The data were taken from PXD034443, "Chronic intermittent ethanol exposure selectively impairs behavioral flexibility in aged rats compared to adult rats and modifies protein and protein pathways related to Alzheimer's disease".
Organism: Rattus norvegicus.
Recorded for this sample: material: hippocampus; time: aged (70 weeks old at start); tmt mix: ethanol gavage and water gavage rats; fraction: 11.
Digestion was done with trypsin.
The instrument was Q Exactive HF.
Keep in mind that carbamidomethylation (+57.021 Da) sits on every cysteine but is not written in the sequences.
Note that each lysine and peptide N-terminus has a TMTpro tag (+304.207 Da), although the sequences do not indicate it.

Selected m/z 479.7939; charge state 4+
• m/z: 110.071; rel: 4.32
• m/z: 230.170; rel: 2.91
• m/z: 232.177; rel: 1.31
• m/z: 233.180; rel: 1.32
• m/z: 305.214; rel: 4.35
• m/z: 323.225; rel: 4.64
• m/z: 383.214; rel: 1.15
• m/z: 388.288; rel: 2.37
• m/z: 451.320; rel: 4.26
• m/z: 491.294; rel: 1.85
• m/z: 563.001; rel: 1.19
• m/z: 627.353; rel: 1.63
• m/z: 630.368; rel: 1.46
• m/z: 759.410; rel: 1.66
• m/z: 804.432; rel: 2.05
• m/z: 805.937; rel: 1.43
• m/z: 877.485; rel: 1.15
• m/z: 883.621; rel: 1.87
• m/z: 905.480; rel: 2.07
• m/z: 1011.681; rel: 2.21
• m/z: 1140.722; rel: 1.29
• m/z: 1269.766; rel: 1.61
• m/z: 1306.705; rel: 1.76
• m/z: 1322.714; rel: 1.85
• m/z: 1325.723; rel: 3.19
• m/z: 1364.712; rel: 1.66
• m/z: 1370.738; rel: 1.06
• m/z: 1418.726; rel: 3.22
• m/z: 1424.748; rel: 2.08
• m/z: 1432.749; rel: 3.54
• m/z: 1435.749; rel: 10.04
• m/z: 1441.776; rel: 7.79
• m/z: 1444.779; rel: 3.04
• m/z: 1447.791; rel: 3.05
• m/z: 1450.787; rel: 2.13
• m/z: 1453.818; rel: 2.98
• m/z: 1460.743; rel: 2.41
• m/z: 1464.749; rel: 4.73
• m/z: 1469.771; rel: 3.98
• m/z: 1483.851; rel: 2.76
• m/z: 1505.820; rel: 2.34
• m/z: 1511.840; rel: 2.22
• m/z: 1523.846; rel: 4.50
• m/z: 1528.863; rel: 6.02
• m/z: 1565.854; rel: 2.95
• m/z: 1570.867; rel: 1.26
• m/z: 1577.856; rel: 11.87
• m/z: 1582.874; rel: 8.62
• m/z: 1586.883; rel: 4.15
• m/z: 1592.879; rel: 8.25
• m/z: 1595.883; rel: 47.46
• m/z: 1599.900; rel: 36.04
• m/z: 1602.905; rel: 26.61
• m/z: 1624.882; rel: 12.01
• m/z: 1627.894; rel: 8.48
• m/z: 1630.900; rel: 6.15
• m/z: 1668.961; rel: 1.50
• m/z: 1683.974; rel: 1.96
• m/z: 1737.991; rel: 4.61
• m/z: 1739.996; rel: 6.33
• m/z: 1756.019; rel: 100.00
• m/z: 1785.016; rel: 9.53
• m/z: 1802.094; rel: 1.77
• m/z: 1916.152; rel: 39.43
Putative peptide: WREEQKK 90%
Mods: only the fixed ones
Elemental formula: C68[13C]21H145N17[15N]6O22
Calculated mass: 1915.1461 Da
Bonds covered: 6 of 6
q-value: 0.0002
From protein: Clathrin light chain B (Cltb, P08082)
Neutral mass: 1915.146 Da
Order not fixed by the main ion series: none
Assignments: 305.214 = tag ion; 451.320 = y1; 491.294 = b1; 630.368 = b2-NH3; 759.410 = b3-NH3; 877.485 = a4; 883.621 = y2; 905.480 = b4; 1011.681 = y3; 1140.722 = y4; 1269.766 = y5; 1916.152 = prec